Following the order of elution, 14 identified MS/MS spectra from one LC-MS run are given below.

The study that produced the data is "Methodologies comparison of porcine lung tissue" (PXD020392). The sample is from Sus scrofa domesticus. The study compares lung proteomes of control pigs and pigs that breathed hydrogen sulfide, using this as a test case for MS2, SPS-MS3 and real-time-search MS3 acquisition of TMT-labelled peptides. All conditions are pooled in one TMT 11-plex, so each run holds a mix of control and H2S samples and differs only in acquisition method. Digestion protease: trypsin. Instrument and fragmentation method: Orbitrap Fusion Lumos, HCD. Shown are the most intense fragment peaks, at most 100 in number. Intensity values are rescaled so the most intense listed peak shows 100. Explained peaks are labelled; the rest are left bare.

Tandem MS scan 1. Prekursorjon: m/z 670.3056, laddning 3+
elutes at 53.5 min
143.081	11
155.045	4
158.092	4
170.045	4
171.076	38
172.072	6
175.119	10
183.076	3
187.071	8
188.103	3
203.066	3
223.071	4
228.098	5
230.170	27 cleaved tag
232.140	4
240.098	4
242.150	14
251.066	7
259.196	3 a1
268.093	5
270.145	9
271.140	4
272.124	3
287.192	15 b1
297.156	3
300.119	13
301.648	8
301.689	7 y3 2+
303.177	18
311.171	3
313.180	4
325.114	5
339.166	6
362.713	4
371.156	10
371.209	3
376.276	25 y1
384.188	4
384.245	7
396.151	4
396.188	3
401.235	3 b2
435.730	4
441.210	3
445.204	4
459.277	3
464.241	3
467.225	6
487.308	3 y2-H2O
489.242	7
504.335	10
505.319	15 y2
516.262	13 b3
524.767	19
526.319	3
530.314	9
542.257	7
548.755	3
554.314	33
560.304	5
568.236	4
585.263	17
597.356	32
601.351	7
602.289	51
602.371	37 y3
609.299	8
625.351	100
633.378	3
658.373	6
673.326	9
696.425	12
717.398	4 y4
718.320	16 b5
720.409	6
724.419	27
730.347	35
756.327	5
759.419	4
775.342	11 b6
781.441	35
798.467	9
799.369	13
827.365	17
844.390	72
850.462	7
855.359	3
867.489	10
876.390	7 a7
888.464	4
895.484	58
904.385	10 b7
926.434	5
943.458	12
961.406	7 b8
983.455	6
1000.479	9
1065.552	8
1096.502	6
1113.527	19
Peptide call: (+229.16)-GNDSDGEGESDDPEK(+229.16)
Estimated confidence: probable
Chemical formula: C74[13C]8H127N19[15N]2O37 | Precursor mass error: +1.9 ppm | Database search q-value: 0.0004 | Order not shown by the fragments: S4-D5, E9-D11

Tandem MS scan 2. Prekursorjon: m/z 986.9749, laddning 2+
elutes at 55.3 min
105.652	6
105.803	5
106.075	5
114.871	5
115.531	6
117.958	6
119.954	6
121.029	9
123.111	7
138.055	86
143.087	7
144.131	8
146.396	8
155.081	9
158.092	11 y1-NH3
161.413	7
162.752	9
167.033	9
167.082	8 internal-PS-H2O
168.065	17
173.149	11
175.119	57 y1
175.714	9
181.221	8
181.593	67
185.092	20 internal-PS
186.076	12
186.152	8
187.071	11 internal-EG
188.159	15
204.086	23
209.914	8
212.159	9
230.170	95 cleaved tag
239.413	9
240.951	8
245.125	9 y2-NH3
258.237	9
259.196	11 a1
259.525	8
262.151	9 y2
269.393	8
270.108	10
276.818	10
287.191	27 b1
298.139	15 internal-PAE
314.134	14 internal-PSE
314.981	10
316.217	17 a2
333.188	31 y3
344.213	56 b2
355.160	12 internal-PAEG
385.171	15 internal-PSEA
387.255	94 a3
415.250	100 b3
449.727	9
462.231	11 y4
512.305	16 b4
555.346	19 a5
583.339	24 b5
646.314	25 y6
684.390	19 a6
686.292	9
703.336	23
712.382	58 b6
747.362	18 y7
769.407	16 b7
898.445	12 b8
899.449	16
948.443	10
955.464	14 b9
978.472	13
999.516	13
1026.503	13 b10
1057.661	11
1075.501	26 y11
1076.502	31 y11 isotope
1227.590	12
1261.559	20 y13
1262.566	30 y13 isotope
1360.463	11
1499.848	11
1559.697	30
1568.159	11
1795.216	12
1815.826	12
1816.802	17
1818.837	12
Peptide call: (+229.16)-GGAPAEGEGAAETPSEASR
Estimated confidence: confident
Chemical formula: C77[13C]4H130N23[15N]O33 | Precursor mass error: +0.8 ppm | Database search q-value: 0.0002 | Order not shown by the fragments: A11-E12, P14-S15

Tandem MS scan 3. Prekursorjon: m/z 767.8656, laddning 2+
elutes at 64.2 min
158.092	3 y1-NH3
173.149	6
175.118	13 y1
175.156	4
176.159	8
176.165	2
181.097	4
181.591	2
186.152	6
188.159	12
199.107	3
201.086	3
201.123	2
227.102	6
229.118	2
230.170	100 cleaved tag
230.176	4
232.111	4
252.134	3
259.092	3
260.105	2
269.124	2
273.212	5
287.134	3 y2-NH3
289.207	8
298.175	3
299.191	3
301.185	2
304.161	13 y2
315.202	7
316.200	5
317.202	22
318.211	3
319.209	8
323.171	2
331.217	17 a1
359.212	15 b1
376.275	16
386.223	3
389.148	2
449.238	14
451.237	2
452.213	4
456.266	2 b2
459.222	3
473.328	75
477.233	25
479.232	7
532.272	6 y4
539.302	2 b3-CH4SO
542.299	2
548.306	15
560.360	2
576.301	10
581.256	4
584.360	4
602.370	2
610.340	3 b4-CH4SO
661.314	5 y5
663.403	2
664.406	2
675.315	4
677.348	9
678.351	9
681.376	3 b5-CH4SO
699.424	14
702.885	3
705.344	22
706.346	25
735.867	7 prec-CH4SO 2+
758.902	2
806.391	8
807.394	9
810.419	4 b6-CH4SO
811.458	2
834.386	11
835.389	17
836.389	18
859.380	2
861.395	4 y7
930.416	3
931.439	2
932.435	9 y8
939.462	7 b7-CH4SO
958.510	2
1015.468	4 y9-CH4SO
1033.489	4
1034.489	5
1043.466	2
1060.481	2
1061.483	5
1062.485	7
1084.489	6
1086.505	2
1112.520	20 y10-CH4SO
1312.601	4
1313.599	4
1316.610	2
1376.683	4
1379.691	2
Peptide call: (+229.16)-EPM(+15.99)AAEEVEER
Estimated confidence: probable
Chemical formula: C60[13C]4H104N15[15N]O25S | Precursor mass error: -1.1 ppm | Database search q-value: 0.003 | Order not shown by the fragments: A5-E6, V8-E9
Apparently also in the isolation window: (+229.16)-SC(+57.02)VEEPEPK(+229.16) [z=2] - 376.28 y1, 473.33 y2, 477.23 b2, 576.30 b3, 602.37 y3, 699.42 y4, 705.34 b4, 834.39 b5, 931.44 b6, 1060.48 b7

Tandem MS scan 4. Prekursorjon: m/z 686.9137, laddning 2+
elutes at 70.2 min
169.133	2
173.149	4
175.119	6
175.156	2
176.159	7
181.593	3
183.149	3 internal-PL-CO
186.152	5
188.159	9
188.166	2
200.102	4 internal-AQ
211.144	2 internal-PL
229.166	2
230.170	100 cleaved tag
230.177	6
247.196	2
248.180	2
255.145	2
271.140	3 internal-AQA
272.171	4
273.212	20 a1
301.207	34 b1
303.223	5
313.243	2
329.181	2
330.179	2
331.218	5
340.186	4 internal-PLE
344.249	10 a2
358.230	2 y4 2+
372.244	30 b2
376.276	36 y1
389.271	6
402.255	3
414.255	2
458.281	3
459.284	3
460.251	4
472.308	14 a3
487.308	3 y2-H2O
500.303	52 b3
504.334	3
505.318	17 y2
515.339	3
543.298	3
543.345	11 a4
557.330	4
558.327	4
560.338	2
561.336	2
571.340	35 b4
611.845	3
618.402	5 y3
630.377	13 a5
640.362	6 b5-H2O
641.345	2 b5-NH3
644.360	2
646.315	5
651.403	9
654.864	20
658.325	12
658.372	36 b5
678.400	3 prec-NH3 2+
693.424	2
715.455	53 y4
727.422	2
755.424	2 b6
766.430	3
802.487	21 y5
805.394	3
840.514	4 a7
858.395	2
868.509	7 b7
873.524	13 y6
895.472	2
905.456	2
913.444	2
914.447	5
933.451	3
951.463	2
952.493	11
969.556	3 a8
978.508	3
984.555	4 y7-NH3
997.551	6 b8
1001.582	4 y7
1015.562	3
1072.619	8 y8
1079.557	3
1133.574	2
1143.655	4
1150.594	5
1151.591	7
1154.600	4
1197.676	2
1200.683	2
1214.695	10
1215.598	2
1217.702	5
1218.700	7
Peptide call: (+229.16)-AAQASPLEK(+229.16)
Estimated confidence: confident
Chemical formula: C55[13C]8H107N13[15N]2O18 | Precursor mass error: +0.1 ppm | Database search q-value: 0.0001 | Order not shown by the fragments: none

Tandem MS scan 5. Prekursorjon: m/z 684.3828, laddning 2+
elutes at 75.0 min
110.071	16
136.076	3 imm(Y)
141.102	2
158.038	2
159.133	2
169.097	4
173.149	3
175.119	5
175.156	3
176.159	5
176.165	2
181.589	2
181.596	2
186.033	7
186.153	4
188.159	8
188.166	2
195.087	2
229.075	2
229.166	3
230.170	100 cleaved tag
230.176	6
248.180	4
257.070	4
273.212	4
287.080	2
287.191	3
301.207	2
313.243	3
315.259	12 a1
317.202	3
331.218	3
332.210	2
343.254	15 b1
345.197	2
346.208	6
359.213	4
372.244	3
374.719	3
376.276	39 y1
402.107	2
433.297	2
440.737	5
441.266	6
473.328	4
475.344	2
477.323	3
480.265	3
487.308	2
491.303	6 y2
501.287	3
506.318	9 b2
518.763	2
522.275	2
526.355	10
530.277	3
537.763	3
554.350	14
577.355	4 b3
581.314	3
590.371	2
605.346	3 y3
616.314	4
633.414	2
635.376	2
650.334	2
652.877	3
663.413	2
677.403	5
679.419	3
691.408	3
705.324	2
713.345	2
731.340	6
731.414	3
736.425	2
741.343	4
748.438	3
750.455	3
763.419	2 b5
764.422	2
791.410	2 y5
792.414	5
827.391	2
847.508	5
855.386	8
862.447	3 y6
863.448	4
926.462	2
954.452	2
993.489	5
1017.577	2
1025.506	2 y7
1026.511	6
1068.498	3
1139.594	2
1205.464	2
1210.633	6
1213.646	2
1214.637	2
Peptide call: (+229.16)-LYAGENDK(+229.16)
Estimated confidence: confident
Chemical formula: C55[13C]8H100N12[15N]2O19 | Precursor mass error: +0.9 ppm | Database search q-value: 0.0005 | Order not shown by the fragments: G4-E5
Apparently also in the isolation window: (+229.16)-GPGLHGC(+57.02)QPGSVSVDK(+229.16) [z=3] - 441.27 b3, 554.35 b4, 590.37 y3, 677.40 y4, 691.41 b5, 1017.58 y8

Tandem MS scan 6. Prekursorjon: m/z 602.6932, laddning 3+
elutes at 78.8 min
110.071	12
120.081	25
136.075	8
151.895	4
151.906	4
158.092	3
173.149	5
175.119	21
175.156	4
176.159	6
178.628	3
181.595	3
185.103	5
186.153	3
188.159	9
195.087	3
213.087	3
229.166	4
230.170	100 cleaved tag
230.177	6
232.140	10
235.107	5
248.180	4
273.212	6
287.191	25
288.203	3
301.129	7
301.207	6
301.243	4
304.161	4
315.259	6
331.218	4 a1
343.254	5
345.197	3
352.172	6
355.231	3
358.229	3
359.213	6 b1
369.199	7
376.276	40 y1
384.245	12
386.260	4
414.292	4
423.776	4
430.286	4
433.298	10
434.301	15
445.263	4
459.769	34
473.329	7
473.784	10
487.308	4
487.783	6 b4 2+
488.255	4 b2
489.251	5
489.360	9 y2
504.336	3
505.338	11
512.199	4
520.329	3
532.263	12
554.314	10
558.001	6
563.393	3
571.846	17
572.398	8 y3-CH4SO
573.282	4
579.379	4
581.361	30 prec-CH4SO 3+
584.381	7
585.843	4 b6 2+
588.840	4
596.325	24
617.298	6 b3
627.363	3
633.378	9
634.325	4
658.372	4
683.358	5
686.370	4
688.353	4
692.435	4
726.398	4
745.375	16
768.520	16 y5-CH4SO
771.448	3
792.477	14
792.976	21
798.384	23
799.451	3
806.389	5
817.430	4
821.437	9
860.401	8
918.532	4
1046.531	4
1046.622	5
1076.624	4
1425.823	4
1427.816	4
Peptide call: (+229.16)-EEEK(+229.16)PVM(+15.99)LK(+229.16)
Estimated confidence: probable
Chemical formula: C72[13C]12H143N14[15N]3O23S | Precursor mass error: +0.0 ppm | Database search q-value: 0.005 | Order not shown by the fragments: P5-V6
Apparently also in the isolation window: (+229.16)-GPPDSDFDGGVYHGR [z=3] - 175.12 y1, 232.14 y2, 369.20 y3, 384.25 b2, 532.26 y4, 596.33 b4, 683.36 b5, 688.35 y6, 745.38 y7, 798.38 b6, 860.40 y8

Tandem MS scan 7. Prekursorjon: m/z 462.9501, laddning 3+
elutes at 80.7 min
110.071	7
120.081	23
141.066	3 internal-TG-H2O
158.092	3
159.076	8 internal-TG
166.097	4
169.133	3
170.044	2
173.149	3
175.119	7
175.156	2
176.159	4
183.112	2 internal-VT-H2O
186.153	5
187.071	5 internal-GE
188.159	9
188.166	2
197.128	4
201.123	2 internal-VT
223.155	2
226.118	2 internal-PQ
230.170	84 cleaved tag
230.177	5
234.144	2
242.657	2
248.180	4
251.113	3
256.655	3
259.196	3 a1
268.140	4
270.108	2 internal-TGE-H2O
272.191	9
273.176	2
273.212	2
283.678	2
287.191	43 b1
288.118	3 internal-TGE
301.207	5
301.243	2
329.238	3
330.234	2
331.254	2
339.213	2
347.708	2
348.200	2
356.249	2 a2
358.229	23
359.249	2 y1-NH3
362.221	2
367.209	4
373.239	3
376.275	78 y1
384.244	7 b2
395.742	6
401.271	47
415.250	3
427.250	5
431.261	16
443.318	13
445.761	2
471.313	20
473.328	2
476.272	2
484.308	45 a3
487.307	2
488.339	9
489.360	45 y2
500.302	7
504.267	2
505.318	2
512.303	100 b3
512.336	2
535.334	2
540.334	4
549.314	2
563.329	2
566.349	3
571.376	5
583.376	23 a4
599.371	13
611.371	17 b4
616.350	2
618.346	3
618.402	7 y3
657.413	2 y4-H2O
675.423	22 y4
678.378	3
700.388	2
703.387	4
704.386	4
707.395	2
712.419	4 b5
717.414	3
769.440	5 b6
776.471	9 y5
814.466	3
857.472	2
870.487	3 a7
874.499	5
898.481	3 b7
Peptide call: (+229.16)-GPQVTGELK(+229.16)
Estimated confidence: confident
Chemical formula: C56[13C]8H109N13[15N]2O18 | Precursor mass error: +0.0 ppm | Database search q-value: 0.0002 | Order not shown by the fragments: none

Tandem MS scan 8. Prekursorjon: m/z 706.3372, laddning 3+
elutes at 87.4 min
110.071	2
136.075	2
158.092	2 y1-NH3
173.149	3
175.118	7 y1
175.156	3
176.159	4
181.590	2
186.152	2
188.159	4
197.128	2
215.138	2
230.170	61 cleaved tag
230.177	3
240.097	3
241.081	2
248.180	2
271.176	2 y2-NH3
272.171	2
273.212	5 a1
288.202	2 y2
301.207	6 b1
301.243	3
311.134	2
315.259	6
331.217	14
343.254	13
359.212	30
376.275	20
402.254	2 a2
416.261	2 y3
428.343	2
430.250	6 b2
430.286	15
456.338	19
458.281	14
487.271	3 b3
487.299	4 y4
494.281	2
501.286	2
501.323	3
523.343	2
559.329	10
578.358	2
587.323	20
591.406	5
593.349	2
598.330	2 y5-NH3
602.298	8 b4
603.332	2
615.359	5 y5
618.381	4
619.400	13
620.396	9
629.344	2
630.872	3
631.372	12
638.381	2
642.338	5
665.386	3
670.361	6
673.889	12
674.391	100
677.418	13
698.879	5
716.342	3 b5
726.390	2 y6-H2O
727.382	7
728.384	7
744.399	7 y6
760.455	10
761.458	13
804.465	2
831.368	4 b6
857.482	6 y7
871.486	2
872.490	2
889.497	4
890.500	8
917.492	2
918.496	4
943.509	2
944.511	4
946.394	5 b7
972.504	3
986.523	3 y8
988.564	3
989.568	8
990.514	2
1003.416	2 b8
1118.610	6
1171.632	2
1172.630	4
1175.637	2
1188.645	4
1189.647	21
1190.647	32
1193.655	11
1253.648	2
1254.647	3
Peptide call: (+229.16)-AEGDNDDGQELEQAQLR
Estimated confidence: probable
Chemical formula: C82[13C]4H138N25[15N]O36 | Precursor mass error: +1.2 ppm | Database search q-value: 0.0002 | Order not shown by the fragments: none

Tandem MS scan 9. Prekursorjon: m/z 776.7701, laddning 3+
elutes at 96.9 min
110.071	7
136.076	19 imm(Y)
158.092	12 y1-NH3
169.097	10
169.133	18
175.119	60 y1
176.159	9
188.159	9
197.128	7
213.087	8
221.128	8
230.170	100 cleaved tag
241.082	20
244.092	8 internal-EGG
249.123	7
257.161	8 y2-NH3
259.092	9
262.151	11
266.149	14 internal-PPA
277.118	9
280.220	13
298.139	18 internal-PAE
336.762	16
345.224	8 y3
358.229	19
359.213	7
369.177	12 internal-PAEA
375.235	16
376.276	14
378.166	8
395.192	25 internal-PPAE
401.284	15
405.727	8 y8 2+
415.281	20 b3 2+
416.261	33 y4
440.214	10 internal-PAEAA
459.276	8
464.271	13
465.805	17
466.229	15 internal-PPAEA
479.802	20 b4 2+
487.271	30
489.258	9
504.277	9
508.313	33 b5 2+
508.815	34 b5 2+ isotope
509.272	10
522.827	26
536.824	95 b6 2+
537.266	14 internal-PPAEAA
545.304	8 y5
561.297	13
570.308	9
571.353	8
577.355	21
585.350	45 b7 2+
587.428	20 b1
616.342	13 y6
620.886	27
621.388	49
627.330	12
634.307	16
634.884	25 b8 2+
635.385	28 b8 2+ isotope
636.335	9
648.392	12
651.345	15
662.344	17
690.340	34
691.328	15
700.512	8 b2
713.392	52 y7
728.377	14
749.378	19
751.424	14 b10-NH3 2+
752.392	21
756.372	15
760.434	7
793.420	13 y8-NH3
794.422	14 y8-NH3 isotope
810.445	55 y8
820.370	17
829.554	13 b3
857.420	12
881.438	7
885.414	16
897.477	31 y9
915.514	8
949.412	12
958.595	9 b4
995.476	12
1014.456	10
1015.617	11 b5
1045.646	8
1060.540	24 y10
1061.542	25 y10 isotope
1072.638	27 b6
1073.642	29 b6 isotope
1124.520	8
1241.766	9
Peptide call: (+229.16)-K(+229.16)LEEGGPVYSPPAEAAVR
Estimated confidence: confident
Chemical formula: C99[13C]8H172N24[15N]2O31 | Precursor mass error: -0.3 ppm | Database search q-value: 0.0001 | Order not shown by the fragments: A16-V17
Apparently also in the isolation window: (+229.16)-QEM(+15.99)GEEEEENETFELSR [z=3] - 262.15 y2, 375.24 y3, 487.27 b2, 504.28 y4, 634.31 b3, 651.35 y5, 691.33 b4, 752.39 y6, 820.37 b5, 881.44 y7, 949.41 b6, 995.48 y8, 1124.52 y9

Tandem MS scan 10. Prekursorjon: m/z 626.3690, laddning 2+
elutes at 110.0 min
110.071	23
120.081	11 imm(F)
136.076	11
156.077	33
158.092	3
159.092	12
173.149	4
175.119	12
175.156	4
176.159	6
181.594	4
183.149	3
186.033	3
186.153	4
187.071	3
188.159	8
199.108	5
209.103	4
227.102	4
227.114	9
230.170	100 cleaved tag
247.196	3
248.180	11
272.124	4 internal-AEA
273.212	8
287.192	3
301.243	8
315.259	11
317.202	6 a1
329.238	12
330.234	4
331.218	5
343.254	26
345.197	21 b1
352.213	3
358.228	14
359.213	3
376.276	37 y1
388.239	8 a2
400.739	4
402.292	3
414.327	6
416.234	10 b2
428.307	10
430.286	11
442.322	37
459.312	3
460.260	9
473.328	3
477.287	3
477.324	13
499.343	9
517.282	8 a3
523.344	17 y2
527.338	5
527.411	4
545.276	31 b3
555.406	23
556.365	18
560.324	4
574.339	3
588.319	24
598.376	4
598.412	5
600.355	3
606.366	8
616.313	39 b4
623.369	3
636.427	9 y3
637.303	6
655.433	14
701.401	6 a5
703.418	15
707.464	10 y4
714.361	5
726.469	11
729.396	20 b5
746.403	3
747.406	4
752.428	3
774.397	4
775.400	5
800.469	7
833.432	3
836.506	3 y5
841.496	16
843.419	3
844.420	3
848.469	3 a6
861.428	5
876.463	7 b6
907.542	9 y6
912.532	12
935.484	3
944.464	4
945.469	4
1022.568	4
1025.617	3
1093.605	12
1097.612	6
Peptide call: (+229.16)-DAEALFK(+229.16)
Estimated confidence: confident
Chemical formula: C52[13C]8H96N10[15N]2O16 | Precursor mass error: -3.3 ppm | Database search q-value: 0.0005 | Order not shown by the fragments: none
Apparently also in the isolation window: (+229.16)-TEQWSTLPPETK(+229.16) [z=3] - 460.26 b2, 477.32 y2, 588.32 b3, 606.37 y3, 703.42 y4, 774.40 b4, 800.47 y5, 861.43 b5

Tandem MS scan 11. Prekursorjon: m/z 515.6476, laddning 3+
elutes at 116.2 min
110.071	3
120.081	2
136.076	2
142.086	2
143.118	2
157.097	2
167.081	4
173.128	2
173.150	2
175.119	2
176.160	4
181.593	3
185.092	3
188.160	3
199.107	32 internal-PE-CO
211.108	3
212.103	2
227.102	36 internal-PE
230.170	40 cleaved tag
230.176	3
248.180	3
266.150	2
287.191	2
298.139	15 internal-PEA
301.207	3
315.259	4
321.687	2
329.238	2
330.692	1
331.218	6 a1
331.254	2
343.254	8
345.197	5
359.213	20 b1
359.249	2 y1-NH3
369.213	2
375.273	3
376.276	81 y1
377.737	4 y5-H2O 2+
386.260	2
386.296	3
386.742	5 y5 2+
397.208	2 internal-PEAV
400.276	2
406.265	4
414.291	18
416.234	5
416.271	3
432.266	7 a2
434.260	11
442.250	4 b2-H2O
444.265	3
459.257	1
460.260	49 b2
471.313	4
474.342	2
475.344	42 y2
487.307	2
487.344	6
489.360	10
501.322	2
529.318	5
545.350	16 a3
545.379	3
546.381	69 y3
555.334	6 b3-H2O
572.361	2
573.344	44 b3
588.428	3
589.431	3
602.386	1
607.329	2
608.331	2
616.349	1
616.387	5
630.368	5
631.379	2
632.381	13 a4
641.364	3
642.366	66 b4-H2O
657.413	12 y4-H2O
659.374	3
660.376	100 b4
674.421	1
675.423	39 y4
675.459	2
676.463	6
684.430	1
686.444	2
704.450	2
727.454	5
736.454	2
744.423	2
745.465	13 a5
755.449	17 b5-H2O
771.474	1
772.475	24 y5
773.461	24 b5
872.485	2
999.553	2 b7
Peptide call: (+229.16)-ETISLPEAVK(+229.16)
Estimated confidence: confident
Chemical formula: C64[13C]8H123N13[15N]2O21 | Precursor mass error: -1.1 ppm | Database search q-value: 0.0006 | Order not shown by the fragments: none

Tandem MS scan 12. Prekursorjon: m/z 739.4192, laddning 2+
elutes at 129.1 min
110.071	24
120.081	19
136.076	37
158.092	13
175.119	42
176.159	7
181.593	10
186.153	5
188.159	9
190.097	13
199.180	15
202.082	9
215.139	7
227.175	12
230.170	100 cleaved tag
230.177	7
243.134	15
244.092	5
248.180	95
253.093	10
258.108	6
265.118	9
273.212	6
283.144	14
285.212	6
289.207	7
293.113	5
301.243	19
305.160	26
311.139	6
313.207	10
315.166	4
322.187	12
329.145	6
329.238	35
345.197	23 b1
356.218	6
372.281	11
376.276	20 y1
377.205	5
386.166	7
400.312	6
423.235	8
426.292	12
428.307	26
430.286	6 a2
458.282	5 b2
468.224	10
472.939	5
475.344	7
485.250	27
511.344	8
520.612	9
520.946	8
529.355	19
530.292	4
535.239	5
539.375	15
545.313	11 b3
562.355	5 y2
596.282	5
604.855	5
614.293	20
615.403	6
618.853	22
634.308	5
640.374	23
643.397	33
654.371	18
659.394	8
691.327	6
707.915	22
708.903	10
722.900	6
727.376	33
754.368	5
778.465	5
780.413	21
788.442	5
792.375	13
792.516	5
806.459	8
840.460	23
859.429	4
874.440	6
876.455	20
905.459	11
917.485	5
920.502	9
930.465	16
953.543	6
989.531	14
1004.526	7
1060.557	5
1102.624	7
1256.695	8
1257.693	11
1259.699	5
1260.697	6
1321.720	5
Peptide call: (+229.16)-DISIEEWK(+229.16)
Estimated confidence: probable
Chemical formula: C62[13C]8H110N12[15N]2O20 | Precursor mass error: +0.6 ppm | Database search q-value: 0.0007 | Order not shown by the fragments: I4-E6

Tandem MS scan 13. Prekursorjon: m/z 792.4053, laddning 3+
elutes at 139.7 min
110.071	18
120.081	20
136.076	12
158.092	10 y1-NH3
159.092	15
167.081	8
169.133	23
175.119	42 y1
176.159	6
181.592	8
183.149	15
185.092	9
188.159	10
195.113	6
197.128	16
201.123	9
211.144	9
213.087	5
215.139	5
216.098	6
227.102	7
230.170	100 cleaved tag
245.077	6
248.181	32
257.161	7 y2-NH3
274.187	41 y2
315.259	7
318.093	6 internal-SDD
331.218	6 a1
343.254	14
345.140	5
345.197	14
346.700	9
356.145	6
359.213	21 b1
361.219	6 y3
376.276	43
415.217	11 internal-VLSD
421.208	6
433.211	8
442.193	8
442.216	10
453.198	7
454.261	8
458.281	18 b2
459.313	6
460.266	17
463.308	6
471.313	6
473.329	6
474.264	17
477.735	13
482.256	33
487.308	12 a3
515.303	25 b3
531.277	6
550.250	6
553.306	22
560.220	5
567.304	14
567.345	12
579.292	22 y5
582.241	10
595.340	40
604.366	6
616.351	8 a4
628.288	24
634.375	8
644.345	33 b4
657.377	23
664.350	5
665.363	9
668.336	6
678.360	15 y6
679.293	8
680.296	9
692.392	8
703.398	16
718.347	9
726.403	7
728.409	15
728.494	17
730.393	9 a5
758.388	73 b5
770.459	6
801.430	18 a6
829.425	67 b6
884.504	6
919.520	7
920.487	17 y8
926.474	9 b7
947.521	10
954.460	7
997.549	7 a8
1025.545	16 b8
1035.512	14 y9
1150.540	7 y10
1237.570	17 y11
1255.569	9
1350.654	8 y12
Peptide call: (+229.16)-EVGENAPVLSDDELVSMSVR
Estimated confidence: confident
Chemical formula: C97[13C]4H168N25[15N]O37S | Precursor mass error: +2.2 ppm | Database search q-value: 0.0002 | Order not shown by the fragments: E13-L14, S16-M17

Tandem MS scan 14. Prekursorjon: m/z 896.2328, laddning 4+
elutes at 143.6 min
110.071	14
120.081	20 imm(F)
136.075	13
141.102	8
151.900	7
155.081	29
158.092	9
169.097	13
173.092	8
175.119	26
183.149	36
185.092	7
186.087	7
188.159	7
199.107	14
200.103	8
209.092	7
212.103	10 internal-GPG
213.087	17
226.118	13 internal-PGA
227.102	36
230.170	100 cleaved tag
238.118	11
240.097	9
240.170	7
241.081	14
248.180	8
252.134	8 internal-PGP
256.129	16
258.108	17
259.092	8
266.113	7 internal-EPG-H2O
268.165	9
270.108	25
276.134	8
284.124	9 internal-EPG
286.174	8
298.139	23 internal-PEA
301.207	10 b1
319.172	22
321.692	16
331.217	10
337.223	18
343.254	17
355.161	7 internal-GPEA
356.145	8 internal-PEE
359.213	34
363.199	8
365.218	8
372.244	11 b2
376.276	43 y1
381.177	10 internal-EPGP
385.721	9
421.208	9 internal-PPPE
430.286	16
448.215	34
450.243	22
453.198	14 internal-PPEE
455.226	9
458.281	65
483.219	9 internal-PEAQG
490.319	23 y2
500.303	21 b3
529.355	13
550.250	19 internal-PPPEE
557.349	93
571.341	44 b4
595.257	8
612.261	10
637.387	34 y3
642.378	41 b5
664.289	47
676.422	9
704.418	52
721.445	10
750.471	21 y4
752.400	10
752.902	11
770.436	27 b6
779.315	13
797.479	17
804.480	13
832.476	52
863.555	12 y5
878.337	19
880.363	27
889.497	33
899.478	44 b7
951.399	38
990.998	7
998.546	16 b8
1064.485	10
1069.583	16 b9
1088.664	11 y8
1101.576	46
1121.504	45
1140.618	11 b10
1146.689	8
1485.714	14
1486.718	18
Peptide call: (+229.16)-AAQAAQEVAAPAPPPEEPGPEAQGPGALLFNK(+229.16)
Estimated confidence: confident
Chemical formula: C155[13C]8H255N39[15N]2O49 | Precursor mass error: +2.5 ppm | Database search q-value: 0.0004 | Order not shown by the fragments: P11-G24, P25-A27